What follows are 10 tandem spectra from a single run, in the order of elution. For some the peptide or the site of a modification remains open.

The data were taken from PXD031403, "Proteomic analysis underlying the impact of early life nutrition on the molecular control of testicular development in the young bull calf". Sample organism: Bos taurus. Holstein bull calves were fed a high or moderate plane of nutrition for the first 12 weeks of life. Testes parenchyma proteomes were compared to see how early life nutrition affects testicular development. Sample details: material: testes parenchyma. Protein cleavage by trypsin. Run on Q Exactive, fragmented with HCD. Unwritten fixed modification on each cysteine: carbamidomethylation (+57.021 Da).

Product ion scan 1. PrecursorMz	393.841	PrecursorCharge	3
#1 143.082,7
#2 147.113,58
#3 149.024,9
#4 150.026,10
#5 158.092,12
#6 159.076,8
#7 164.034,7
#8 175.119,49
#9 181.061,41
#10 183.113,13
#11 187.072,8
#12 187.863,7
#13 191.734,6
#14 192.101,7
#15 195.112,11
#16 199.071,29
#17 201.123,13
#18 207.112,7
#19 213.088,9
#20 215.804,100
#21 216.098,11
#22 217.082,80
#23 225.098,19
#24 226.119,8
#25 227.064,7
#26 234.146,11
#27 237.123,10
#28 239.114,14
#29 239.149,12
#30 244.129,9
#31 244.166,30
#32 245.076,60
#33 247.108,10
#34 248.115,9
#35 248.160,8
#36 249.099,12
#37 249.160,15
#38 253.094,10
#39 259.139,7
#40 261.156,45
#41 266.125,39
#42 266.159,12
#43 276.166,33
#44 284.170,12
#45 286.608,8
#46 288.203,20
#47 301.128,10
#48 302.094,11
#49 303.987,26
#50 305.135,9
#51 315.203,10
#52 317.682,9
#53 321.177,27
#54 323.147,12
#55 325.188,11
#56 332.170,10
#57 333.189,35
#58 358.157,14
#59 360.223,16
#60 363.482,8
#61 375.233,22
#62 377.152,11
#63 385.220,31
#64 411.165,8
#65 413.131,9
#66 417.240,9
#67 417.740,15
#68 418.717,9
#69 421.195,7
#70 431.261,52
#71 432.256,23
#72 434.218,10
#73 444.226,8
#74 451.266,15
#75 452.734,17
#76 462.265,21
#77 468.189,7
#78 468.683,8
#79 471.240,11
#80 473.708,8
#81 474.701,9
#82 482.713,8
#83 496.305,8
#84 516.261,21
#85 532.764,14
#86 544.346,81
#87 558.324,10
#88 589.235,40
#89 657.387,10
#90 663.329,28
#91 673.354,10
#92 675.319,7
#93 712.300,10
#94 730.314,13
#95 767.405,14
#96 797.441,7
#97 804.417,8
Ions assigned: no assignments
Proposed peptide: no confident match

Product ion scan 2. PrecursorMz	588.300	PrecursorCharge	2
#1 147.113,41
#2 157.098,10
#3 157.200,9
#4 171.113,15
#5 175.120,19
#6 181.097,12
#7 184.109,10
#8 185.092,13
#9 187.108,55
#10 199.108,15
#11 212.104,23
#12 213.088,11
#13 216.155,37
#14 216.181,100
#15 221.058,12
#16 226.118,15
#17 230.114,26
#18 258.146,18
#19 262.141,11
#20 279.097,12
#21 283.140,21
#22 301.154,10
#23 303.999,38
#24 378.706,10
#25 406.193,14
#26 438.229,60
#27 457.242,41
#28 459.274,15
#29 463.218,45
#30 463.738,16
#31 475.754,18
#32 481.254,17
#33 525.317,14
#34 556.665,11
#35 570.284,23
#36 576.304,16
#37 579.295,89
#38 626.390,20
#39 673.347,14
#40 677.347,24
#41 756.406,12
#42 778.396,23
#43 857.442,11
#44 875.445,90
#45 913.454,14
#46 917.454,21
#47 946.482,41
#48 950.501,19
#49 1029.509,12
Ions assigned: no assignments
Proposed peptide: unknown

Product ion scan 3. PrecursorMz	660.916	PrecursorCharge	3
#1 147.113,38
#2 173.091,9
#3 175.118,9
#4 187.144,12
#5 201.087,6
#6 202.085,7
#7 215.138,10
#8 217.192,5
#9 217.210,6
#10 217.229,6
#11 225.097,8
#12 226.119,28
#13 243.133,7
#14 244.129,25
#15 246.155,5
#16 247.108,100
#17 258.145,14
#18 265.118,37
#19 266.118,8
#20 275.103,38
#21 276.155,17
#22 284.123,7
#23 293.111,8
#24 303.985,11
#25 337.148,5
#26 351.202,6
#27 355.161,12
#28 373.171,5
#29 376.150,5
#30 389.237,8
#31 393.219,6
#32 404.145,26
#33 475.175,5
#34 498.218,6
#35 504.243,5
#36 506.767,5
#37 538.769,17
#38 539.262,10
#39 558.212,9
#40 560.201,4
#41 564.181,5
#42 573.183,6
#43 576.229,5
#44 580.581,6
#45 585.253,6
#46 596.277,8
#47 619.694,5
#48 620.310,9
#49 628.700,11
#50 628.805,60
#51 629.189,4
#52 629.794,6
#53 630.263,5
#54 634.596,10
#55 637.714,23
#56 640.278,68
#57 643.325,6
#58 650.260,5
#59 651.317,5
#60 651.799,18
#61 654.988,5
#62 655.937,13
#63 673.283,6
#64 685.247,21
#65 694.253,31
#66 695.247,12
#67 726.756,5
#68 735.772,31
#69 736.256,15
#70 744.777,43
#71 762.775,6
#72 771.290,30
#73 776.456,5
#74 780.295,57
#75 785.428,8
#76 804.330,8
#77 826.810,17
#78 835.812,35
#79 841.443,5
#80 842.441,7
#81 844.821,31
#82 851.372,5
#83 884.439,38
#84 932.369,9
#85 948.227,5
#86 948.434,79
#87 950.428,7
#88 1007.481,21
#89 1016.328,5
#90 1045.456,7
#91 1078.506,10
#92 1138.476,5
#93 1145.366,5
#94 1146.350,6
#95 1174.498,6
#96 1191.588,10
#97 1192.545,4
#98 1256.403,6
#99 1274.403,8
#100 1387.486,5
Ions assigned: no assignments
Proposed peptide: no peptide assigned

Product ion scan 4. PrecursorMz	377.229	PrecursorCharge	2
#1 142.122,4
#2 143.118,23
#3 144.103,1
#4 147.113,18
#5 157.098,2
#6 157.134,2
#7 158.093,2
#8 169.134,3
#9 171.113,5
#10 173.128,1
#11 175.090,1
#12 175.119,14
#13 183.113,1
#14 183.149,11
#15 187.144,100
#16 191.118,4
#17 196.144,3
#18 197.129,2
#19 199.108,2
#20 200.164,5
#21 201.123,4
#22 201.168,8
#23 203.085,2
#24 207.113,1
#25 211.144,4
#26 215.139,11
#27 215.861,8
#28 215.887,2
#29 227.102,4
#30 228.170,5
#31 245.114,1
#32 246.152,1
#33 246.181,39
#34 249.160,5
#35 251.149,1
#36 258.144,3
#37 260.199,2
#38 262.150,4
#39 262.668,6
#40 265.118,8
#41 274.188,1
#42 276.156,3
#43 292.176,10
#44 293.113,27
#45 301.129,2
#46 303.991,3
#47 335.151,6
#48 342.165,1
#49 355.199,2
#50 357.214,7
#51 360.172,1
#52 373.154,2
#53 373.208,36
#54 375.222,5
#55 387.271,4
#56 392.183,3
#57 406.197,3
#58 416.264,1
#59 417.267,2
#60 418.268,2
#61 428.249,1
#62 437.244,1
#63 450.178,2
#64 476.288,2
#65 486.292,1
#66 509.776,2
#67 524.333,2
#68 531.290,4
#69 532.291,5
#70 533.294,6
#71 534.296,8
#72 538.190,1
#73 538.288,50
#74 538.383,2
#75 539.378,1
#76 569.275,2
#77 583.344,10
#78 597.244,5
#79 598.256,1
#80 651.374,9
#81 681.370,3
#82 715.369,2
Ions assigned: y(1) (147.11); y(2) (276.16); y(3) (373.21); y(4) (486.29); y(5) (583.34); y(5)++ (292.18); b(2) (171.11); y(2)-H2O (258.14); y(3)-H2O (355.20); a(2) (143.12)
Proposed peptide: AVPIPEK
P(correct): 65%

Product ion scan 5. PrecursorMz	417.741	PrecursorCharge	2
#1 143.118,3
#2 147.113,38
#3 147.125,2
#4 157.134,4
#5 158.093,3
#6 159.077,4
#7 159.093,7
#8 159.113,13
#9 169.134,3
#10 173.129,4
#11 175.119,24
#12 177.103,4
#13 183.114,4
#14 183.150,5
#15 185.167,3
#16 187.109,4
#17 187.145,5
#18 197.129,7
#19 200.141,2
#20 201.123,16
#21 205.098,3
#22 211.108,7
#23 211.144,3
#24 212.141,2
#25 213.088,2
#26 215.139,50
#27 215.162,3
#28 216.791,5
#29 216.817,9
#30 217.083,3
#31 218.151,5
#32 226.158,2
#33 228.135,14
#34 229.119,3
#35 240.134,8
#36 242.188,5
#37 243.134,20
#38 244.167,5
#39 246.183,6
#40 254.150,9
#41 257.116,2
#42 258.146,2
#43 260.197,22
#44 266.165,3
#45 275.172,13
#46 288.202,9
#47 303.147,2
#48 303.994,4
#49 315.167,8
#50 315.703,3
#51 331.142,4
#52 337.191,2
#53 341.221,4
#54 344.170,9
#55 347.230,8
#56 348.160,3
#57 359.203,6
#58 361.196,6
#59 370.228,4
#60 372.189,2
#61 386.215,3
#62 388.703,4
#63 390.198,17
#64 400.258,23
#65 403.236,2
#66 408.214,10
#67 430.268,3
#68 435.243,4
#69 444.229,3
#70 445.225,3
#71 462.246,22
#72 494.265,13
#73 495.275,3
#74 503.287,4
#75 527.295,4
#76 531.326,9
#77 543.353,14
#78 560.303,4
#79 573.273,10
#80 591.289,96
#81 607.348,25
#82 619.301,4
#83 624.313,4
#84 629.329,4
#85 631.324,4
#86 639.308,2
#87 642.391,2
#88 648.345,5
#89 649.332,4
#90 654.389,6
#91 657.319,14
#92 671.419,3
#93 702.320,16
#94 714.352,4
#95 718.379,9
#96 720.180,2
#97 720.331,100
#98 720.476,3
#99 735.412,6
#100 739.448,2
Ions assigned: y(1) (147.11); y(2) (260.20); y(4) (494.27); y(5) (607.35); y(6) (735.41); b(2) (228.14); b(3) (341.22); y(2)-H2O (242.19); y(4)-CH4SO (430.27); y(5)-CH4SO (543.35); y(6)-NH3 (718.38); y(6)-H2O++ (359.20); b(2)-NH3 (211.11); a(2) (200.14)
Proposed peptide: VQISM(ox)IK
P(correct): 99%
Mods: oxidation on M5 | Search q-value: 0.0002 | Species: Bos taurus

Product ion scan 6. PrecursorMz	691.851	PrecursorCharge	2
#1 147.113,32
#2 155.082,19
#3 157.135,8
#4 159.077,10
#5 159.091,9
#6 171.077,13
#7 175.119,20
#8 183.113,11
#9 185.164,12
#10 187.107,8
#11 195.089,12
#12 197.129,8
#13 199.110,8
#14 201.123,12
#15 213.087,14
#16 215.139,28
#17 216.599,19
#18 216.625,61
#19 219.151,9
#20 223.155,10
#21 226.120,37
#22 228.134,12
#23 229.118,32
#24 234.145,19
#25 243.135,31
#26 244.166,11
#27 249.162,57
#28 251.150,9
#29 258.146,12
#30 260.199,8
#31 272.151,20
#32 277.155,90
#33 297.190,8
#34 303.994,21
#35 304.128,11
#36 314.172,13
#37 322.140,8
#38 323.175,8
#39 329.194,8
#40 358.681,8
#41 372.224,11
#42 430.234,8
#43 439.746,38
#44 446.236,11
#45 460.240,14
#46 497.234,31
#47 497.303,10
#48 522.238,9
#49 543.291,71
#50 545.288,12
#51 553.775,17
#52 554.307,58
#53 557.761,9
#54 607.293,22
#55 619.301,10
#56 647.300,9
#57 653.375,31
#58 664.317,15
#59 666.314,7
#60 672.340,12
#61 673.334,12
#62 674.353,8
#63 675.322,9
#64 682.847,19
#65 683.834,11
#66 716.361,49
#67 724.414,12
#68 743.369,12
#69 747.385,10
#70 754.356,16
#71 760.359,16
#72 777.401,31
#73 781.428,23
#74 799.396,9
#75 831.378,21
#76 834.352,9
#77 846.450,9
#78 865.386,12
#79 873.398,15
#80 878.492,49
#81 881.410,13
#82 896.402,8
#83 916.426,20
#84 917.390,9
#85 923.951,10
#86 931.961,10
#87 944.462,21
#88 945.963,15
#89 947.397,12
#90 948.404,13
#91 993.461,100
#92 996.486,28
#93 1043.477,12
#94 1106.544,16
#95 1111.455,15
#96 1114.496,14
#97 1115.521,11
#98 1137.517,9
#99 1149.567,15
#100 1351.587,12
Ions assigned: no assignments
Proposed peptide: no reliable match

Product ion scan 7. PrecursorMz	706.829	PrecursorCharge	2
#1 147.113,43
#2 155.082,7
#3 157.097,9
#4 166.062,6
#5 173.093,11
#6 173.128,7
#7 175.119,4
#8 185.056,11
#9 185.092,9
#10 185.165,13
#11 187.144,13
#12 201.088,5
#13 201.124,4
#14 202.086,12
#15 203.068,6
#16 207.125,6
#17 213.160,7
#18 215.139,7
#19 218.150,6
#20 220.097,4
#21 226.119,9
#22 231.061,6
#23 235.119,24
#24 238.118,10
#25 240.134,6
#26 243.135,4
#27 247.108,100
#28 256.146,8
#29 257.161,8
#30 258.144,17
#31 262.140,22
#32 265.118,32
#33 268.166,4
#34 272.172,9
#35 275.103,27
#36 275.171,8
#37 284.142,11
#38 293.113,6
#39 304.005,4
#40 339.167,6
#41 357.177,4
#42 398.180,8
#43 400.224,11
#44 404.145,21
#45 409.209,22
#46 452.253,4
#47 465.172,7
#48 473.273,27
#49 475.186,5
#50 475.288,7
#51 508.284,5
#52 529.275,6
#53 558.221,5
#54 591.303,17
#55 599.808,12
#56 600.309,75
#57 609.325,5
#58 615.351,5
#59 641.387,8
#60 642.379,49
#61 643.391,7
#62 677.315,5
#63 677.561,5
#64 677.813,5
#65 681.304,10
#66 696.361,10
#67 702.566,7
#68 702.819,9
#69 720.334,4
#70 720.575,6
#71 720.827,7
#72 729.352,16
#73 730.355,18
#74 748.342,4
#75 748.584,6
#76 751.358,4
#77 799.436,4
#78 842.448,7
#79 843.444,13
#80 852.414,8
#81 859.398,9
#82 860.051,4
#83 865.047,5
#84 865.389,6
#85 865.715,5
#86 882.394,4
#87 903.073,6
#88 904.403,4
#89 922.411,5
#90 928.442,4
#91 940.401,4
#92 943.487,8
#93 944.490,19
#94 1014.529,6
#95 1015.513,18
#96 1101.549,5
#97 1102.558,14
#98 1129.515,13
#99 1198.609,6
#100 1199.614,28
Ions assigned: no assignments
Proposed peptide: no confident match
Some peaks fit a peptide that may have been co-isolated: VLPSATLEAEQPR, charge 2, m/z 705.88; its peaks: y(1) (175.12); b(2) (213.16); y(2) (272.17); y(4) (529.28); y(5) (600.31); y(6) (729.35); y(8) (943.49); y(10) (1101.55); y(11) (1198.61)

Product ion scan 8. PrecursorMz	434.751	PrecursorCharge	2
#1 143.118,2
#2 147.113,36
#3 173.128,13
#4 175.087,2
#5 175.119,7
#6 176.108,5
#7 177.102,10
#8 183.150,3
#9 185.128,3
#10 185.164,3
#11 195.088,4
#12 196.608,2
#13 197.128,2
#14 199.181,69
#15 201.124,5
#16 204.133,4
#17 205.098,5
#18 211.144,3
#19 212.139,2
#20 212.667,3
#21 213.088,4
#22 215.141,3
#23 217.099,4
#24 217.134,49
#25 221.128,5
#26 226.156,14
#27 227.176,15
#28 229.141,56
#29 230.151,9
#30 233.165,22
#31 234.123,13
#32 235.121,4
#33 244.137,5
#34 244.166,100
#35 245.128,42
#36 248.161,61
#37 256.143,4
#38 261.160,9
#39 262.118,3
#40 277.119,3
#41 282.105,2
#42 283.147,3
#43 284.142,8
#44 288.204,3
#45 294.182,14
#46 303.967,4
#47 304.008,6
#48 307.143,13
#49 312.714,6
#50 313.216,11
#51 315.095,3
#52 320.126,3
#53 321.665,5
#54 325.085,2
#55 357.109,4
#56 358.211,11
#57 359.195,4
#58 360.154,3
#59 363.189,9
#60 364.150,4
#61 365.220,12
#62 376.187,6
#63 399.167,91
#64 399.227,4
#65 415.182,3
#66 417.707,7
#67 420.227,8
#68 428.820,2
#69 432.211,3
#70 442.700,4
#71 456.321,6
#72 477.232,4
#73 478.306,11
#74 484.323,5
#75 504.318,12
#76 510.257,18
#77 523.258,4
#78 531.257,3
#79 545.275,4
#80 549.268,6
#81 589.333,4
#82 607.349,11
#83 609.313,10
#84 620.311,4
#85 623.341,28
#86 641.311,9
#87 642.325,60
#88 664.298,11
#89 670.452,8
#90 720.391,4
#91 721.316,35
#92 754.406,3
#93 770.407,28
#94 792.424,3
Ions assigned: y(1) (147.11); y(2) (244.17); y(3) (359.20); y(4) (545.28); y(5) (642.33); y(5)++ (321.67); b(2) (227.18); y(2)-H2O (226.16); a(2) (199.18); int(PWD) (399.17)
Proposed peptide: LLPWDPK
P(correct): 70%

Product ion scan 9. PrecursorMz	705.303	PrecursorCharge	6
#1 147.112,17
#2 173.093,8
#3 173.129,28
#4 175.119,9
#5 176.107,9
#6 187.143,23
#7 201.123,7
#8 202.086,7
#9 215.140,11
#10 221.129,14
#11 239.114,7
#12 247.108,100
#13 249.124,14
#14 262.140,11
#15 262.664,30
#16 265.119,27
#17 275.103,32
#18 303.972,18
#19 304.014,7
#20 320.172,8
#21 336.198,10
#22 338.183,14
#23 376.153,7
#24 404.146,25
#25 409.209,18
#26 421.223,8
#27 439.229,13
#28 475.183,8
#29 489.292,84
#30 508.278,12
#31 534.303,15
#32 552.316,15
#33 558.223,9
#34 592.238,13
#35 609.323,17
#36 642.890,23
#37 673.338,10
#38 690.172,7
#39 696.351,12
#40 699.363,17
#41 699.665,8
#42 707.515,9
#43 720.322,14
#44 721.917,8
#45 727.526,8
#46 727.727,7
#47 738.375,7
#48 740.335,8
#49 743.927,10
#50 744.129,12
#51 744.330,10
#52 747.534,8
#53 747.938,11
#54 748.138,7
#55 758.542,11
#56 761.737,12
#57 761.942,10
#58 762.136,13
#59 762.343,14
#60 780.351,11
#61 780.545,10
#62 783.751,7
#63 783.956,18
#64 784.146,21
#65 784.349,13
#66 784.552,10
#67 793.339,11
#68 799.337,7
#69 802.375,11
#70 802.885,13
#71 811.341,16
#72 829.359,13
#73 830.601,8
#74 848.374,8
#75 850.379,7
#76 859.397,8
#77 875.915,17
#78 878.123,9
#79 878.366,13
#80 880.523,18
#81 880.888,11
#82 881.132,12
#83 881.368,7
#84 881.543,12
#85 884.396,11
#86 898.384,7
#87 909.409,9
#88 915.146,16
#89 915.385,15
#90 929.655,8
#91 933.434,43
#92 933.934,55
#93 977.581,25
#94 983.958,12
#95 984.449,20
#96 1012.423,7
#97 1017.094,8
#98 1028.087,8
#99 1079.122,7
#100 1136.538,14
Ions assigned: no assignments
Proposed peptide: not identified

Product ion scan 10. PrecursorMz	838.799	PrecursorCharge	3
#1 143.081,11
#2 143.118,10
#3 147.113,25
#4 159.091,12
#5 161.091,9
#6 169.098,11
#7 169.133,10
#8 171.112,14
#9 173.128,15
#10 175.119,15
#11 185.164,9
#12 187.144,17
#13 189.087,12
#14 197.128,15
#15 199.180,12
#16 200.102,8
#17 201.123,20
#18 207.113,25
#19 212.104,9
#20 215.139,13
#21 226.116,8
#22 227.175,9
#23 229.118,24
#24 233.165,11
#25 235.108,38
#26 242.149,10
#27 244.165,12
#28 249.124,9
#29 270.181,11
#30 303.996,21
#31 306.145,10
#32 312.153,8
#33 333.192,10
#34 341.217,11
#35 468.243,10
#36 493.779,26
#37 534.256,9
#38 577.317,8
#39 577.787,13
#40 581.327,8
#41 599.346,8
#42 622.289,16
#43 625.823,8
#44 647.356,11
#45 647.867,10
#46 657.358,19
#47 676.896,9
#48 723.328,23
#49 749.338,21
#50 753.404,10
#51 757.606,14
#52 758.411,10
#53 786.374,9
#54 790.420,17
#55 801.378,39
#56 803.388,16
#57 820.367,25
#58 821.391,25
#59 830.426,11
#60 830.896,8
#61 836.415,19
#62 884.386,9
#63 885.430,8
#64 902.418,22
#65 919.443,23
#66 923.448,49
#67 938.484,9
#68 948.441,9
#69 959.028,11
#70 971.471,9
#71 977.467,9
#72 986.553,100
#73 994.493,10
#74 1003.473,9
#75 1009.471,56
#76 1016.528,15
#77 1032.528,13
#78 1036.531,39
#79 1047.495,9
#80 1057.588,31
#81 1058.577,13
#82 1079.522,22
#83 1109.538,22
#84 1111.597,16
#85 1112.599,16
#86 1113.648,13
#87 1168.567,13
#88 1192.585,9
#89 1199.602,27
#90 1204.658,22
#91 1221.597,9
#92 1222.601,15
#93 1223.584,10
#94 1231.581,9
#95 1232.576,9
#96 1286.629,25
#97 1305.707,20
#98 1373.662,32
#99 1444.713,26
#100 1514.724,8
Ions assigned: no assignments
Proposed peptide: unidentified
Some peaks fit a peptide that may have been co-isolated: VETGVLKPGMVVTFAPVNVTTEVK, charge 3, m/z 839.14; its peaks: y(1) (147.11); b(2) (229.12); y(5) (577.32); y(9) (986.55); y(10) (1057.59); y(11) (1204.66); y(12) (1305.71)